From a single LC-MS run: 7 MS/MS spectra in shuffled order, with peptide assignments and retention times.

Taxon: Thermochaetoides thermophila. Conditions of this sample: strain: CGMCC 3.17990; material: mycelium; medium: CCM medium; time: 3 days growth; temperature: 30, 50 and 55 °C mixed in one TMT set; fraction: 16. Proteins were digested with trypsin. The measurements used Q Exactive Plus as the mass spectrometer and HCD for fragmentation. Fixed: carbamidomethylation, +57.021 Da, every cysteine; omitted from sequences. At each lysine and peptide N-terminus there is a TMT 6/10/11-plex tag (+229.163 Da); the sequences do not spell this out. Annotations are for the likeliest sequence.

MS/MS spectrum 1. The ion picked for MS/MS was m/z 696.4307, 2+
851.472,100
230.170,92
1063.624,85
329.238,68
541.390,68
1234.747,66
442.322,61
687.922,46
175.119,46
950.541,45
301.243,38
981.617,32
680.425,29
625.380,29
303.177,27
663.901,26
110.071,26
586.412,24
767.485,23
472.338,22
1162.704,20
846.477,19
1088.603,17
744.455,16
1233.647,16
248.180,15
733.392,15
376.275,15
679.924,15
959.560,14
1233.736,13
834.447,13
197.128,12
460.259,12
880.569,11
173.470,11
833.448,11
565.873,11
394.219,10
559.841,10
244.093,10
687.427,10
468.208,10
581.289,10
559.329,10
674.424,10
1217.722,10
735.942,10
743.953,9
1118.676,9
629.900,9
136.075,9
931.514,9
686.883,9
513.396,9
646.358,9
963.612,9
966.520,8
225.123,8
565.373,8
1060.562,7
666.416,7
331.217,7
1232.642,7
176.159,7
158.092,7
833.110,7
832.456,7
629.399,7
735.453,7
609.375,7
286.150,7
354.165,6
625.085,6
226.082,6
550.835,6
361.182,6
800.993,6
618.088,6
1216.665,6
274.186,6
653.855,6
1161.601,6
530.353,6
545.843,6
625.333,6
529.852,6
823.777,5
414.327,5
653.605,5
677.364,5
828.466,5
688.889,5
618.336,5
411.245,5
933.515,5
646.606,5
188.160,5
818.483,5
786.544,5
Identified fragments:
  851.472 y7
  230.170 tag ion
  1063.624 y9
  329.238 b1
  541.390 b3
  442.322 b2
  687.922 p-NH3 2+
  175.119 y1
  950.541 y8
  301.243 a1
  981.617 b7
  625.380 y5
  110.071 Imm-H
  767.485 b5
  834.447 y7-NH3
  197.128 int VP
  880.569 b6
  394.219 y3-NH3
  559.841 b8 2+
  687.427 p-H2O 2+
  1118.676 b8
  513.396 a3
  963.612 b7-H2O
  158.092 y1-NH3
  609.375 b9 2+
  550.835 b8-H2O 2+
  274.186 y2
  414.327 a2
  677.364 int PELTHV
  411.245 y3
  933.515 y8-NH3
Suggested sequence: VIVPELTHVR
Match confidence: secure
Close rivals: none
RT (min): 20.9

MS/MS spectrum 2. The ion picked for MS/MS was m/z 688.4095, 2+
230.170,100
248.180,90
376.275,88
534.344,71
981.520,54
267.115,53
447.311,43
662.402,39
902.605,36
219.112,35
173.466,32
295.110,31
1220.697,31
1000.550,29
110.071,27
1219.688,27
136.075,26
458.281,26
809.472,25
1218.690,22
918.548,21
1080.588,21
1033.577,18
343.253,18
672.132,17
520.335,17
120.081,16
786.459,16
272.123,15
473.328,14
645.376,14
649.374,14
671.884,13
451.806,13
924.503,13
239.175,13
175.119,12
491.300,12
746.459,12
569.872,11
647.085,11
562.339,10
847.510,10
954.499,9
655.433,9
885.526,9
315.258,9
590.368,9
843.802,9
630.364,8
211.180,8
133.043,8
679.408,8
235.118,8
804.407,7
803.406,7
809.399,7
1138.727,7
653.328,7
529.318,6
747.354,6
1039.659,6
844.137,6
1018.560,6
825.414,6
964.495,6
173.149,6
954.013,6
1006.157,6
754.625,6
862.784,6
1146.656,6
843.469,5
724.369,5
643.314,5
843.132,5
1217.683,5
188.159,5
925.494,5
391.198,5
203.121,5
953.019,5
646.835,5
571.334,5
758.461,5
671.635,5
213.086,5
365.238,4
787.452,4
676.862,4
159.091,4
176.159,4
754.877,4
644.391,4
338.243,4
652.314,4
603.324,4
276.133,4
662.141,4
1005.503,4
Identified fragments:
  230.170 tag ion
  376.275 y1
  1000.550 b8
  458.281 b2
  918.548 y7
  1033.577 y8
  343.253 b1
  786.459 b6
  491.300 y2
  746.459 y5
  847.510 y6
  885.526 b7
  315.258 a1
  590.368 y3
  630.364 b4
  679.408 p-H2O 2+
  529.318 b3
  758.461 a6
Suggested sequence: IDATGVVDK
Match confidence: secure
Close rivals: none
RT (min): 18.9

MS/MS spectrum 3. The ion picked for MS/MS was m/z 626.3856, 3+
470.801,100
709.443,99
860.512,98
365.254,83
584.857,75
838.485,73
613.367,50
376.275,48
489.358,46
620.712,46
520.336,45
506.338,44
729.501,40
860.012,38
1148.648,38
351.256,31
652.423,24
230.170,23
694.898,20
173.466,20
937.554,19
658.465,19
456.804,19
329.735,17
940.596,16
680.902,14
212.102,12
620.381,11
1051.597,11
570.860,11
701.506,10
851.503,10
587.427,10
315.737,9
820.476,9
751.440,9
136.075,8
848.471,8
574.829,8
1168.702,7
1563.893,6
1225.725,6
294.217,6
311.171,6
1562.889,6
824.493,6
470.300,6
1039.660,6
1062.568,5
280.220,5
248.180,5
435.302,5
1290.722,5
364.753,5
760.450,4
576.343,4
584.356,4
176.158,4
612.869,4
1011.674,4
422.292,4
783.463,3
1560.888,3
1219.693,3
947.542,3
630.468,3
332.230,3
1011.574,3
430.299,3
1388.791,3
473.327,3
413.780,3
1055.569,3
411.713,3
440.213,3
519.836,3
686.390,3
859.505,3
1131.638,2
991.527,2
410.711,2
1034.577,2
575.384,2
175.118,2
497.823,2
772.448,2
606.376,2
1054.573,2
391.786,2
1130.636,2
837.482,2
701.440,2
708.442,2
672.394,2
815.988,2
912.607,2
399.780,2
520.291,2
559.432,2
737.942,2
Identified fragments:
  470.801 b5 2+
  709.443 y4
  365.254 b3 2+
  584.857 b7 2+
  838.485 y5
  613.367 b8 2+
  376.275 y1
  489.358 y2
  620.712 p-NH3 3+
  520.336 b6 2+
  729.501 b3
  1148.648 y8
  652.423 y3
  230.170 tag ion
  694.898 b9 2+
  937.554 y6
  658.465 b2
  329.735 b2 2+
  940.596 b5
  212.102 int PN
  620.381 p-H2O 3+
  1051.597 y7
  701.506 a3
  587.427 b1
  820.476 y5-H2O
  751.440 b10 2+
  136.075 Imm-Y
  574.829 y8 2+
  1168.702 b7
  1225.725 b8
  294.217 b1 2+
  311.171 int PNV
  1039.660 b6
  1290.722 y10
  576.343 b7-NH3 2+
  1011.674 a6
  1219.693 y9
  630.468 a2
  1388.791 b9
  413.780 b4 2+
  440.213 int PNVE
  686.390 b9-NH3 2+
  1131.638 y8-H2O 13C
  1034.577 y7-NH3
  1130.636 y8-H2O
  559.432 a1
Suggested sequence: KAAPNVEGYLK
Match confidence: secure
Close rivals: none
RT (min): 19.4

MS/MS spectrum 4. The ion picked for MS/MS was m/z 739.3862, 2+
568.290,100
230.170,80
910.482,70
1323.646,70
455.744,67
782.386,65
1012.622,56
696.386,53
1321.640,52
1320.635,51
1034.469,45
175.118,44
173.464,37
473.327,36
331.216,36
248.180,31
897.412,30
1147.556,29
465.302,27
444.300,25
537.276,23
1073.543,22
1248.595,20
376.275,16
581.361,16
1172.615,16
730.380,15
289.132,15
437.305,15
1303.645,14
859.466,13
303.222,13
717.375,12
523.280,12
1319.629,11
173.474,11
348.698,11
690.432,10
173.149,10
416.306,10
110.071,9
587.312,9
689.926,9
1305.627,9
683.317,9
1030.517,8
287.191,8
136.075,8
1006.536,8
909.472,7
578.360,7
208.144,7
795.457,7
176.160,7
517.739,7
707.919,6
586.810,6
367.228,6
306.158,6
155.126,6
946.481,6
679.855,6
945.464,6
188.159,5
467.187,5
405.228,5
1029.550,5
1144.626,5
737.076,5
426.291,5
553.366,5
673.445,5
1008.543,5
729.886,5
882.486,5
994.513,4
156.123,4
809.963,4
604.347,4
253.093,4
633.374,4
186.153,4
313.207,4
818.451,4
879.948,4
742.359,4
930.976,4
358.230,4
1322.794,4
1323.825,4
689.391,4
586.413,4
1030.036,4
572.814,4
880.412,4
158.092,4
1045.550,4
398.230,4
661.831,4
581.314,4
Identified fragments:
  568.290 y4
  230.170 tag ion
  910.482 b6
  455.744 b6 2+
  782.386 y6
  696.386 b4
  1034.469 y8
  175.118 y1
  331.216 b1
  897.412 y7
  1147.556 y9
  444.300 b2
  537.276 b7 2+
  1073.543 b7
  581.361 b3
  1172.615 b8
  730.380 p-H2O 2+
  289.132 y2-NH3
  1303.645 b9
  303.222 a1
  416.306 a2
  110.071 Imm-H
  683.317 y5
  136.075 Imm-Y
  795.457 b5
  517.739 y8 2+
  586.810 b8 2+
  306.158 y2
  467.187 int HDVD
  405.228 y3
  426.291 b2-H2O
  553.366 a3
  882.486 a6
  253.093 int HD
  158.092 y1-NH3
  1045.550 a7
  398.230 b5 2+
Suggested sequence: TIHDVDYVMR
Match confidence: secure
Close rivals: none
RT (min): 17.3

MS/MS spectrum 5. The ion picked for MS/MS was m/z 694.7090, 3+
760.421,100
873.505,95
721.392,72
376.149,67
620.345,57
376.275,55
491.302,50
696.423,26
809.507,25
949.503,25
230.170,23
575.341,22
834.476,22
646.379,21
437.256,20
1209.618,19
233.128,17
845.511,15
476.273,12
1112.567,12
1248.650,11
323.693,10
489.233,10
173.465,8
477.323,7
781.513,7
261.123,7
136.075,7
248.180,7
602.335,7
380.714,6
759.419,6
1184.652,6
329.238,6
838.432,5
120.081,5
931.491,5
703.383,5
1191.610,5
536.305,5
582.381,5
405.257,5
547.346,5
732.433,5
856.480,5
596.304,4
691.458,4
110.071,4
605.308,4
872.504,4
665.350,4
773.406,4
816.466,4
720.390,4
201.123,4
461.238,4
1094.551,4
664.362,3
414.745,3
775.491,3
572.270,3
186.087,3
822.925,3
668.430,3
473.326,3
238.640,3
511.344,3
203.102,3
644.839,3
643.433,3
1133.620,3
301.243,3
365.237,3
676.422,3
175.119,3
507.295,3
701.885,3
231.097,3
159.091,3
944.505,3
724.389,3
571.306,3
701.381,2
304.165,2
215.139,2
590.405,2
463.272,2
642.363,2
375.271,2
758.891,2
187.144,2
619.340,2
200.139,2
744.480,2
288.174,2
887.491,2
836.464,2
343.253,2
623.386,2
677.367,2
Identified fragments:
  760.421 b5
  873.505 b6
  721.392 y4
  376.149 int PYD
  620.345 y3
  376.275 y1
  491.302 y2
  696.423 b5-CH4SO
  809.507 b6-CH4SO
  949.503 y6
  230.170 tag ion
  575.341 b3
  834.476 y5
  646.379 b4
  1209.618 y8
  233.128 int PY-CO
  845.511 a6
  476.273 b2
  1112.567 y7
  1248.650 b9
  489.233 int LPYD
  261.123 int PY
  136.075 Imm-Y
  602.335 y3-H2O
  1184.652 b9-CH4SO
  329.238 b1
  931.491 y6-H2O
  703.383 y4-H2O
  1191.610 y8-H2O
  582.381 b4-CH4SO
  547.346 a3
  856.480 b6-NH3
  596.304 y8-H2O 2+
  605.308 y8 2+
  816.466 y5-H2O
  1094.551 y7-H2O
  186.087 int AN
  511.344 b3-CH4SO
  203.102 int TE-CO
  1133.620 b8
  301.243 a1
  231.097 int TE
  215.139 int LT
  187.144 int LT-CO
Suggested sequence: VM(ox)VANLPYDLTEDK
Match confidence: secure
Close rivals: none
RT (min): 28.2

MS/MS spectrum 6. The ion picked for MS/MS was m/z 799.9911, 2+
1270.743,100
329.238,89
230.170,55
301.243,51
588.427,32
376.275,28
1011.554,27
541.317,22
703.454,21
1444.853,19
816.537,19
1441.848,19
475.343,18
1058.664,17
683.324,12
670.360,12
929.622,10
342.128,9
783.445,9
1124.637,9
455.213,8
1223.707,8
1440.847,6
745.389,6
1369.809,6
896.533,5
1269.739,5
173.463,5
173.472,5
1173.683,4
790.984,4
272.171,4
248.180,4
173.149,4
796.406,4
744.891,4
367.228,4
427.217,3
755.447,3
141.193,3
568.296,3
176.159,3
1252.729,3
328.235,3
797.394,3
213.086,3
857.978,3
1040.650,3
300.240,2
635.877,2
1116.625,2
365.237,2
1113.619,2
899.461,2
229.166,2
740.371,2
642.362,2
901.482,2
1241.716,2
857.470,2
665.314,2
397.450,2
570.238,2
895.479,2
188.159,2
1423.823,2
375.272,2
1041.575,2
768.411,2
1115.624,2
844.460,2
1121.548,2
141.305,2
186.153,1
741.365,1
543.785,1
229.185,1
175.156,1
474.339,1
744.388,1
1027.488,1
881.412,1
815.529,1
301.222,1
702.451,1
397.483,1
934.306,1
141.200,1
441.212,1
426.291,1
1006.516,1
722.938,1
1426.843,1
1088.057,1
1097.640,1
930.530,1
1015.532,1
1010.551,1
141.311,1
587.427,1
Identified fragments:
  1270.743 y9
  329.238 b1
  230.170 tag ion
  301.243 a1
  588.427 y3
  376.275 y1
  1011.554 b7
  541.317 b3
  703.454 y4
  816.537 y5
  475.343 y2
  1058.664 y7
  683.324 int PDEIID
  670.360 b4
  929.622 y6
  342.128 int PDE
  783.445 b5
  1124.637 b8
  455.213 int PDEI
  1223.707 b9
  896.533 b6
  1173.683 y8
  790.984 p-H2O 2+
  755.447 a5
  568.296 int PDEII
  1252.729 y9-H2O
  213.086 int PD
  1040.650 y7-H2O
  635.877 y9 2+
  642.362 a4
  426.291 b2
Suggested sequence: VPDEIIDIVK
Match confidence: secure
Close rivals: none
RT (min): 32.0

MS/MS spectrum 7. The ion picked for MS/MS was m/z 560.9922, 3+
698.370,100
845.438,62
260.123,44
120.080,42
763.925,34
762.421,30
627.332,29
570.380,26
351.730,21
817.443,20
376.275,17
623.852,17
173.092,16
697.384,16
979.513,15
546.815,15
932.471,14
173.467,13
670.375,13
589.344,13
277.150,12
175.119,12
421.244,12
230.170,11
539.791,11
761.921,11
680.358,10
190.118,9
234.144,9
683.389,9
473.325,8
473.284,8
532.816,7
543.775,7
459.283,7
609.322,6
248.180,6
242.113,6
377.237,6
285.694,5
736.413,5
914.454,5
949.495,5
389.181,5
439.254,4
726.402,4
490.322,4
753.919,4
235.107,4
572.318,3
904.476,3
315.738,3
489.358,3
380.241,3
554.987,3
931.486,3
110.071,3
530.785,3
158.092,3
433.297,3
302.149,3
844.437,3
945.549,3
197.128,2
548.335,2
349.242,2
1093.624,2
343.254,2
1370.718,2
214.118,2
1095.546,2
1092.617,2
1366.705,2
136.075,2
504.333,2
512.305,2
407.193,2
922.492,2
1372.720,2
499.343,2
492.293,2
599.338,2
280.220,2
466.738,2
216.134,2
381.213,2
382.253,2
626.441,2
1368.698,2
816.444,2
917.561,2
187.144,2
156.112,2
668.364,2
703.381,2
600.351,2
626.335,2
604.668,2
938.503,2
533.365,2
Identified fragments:
  120.080 Imm-F
  351.730 b2 2+
  623.852 b7 2+
  697.384 b8 2+
  979.513 y8
  546.815 b5 2+
  589.344 y5
  175.119 y1
  230.170 tag ion
  473.284 b4 2+
  736.413 y6
  572.318 y5-NH3
  380.241 b3 2+
  554.987 p-H2O 3+
  158.092 y1-NH3
  302.149 int FPG
  945.549 b4
  1093.624 b5 13C
  1092.617 b5
  922.492 y7
  492.293 y4
  917.561 a4
Suggested sequence: KDGWFPGFLR
Match confidence: secure
Close rivals: none
RT (min): 29.1